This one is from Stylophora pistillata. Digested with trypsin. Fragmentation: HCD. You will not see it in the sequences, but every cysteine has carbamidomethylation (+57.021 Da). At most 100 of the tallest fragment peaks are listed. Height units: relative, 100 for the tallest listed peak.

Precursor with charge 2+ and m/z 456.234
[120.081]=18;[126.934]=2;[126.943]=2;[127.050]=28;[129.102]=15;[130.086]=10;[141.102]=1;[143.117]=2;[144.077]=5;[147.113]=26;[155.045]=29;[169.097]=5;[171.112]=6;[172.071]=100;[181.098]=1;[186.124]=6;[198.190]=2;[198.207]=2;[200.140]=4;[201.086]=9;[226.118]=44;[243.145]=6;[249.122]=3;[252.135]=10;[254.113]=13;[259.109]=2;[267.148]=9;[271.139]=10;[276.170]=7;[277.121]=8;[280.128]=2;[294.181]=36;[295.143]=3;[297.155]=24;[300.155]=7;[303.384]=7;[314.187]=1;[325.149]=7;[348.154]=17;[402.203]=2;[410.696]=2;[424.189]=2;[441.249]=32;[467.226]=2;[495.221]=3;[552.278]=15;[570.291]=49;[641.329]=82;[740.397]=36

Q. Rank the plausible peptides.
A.
#1 GNVAEFFK (almost certain, 99%)

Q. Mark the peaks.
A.
147.11: y1
294.18: y2
441.25: y3
570.29: y4
641.33: y5
740.40: y6
172.07: b2
271.14: b3
129.10: y1-H2O
130.09: y1-NH3
276.17: y2-H2O
552.28: y4-H2O
155.05: b2-NH3
254.11: b3-NH3
325.15: b4-NH3
144.08: a2
243.15: a3
143.12: VA-CO internal
171.11: VA internal
201.09: AE internal
249.12: EF-CO internal
259.11: EF-H2O internal
267.15: FF-CO internal
277.12: EF internal
295.14: FF internal
300.16: VAE internal
348.15: AEF internal
424.19: EFF internal
495.22: AEFF internal
120.08: imm. F

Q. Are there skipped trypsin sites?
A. Missed cleavages: none.